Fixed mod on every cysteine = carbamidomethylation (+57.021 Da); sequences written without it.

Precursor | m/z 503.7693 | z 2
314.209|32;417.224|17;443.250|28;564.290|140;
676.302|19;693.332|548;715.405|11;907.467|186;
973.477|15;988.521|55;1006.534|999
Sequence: VK(hib)EFQNR
Match probability: 0.90
Other contenders: n/a
Modified residues: hydroxyisobutyrylation on K2
Molecular formula: C44H71N13O14
Error: -0.3 ppm
Bonds covered: 4 of 6
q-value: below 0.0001
Source protein: Aminomethyltransferase, mitochondrial (Amt, Q8CFA2)
Protein's organism: Mus musculus
Stretches of unproven order: Q5-R7
Peak annotations:
m/z 417.224: y3+
m/z 564.290: y4+
m/z 693.332: y5+
m/z 907.467: y6+
m/z 314.209: b2+
m/z 443.250: b3+
m/z 676.302: y5-NH3+
m/z 1006.534: precursor+

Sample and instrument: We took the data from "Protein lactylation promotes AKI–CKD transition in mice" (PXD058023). Sample source (organism): Mus musculus. Conditions of this sample: material: kidney. Protease: trypsin. Acquisition instrument: timsTOF Pro. Charge deconvolution was applied to those fragments whose charge was readable.